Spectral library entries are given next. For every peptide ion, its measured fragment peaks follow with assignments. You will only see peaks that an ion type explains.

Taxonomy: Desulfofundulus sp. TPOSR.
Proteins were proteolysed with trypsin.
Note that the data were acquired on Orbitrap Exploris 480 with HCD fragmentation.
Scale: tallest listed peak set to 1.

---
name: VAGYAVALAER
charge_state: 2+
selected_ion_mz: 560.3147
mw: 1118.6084
masses: [101.071,102.056,129.067,136.076,143.118,157.135,158.093,171.113,175.120,185.130,193.098,200.140,221.093,228.135,235.110,242.151,292.131,304.162,363.165,375.200,391.200,462.233,488.284,542.298,658.391,729.427,892.484,949.513,1020.553]
heights: [0.04,0.03,0.04,0.25,0.46,0.05,0.02,0.45,0.17,0.04,0.16,0.03,0.07,0.31,0.03,0.04,0.18,0.03,0.10,0.11,0.06,0.09,0.20,0.02,0.66,0.92,0.19,1.00,0.39]
ion: ["internal-AG-CO","imm E","internal-AG","imm Y","a2","internal-AL-CO","y1-NH3","b2","y1","internal-AL","internal-GY-CO","a3","internal-GY","b3","internal-YA","internal-AVA","internal-AGY","y2","internal-AGYA","y3","b4","b5","y4","y5-NH3","y6","y7","y8","y9","y10"]
Confidence: near certain, 99%

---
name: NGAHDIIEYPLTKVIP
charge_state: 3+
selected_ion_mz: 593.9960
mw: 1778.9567
masses: [102.055,110.072,116.071,136.076,211.145,230.150,312.193,384.259,440.289,442.305,495.197,539.358,580.288,608.282,652.442,721.366,767.903,776.418,850.408,1013.469,1223.621]
heights: [0.22,0.06,1.00,0.70,0.06,0.13,0.08,0.16,0.13,0.07,0.17,0.19,0.06,0.29,0.40,0.23,0.07,0.12,0.51,0.28,0.05]
ion: ["imm E","imm H","y1","imm Y","y2-H2O","internal-TK","internal-PLT","y7++","internal-PLTK","internal-LTKV","b5","y5-H2O","a6","b6","y6-H2O","b7","b14-NH3++","b14++","b8","b9","b11"]
Confidence: near certain, 99%

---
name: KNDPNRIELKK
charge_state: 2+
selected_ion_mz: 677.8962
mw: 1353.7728
masses: [101.108,129.103,130.087,147.114,226.120,242.186,243.146,257.199,275.208,340.161,341.148,358.173,388.293,475.742,484.254,499.312,517.332,532.278,540.798,595.836,596.329,604.844,610.333,613.847,668.892,669.386,725.367,838.453,967.502,980.599,997.619,1052.590,1063.556,1080.584,1112.639,1191.646,1208.684,1226.693]
heights: [0.07,0.80,0.12,0.24,0.05,0.09,0.05,0.05,0.19,0.05,0.07,0.64,0.15,0.03,0.10,0.17,0.02,0.03,0.18,0.02,0.07,1.00,0.04,0.51,0.31,0.52,0.04,0.05,0.43,0.05,0.75,0.08,0.06,0.48,0.13,0.03,0.25,0.18]
ion: ["a1","y1-H2O","y1-NH3","y1","b2-NH3","internal-LK","b2","y2-H2O","y2","b3-H2O","b3-NH3","b3","y3","b8-NH3++","b8++","y8++","y4","b9-NH3++","b9++","b10-H2O++","b10-NH3++","b10++","internal-PNRIE","y10++","precursor-H2O++","precursor-NH3++","b6","b7","b8","y8-NH3","y8","a9","b9-NH3","b9","y9","b10-NH3","b10","y10"]
Confidence: near certain, 99%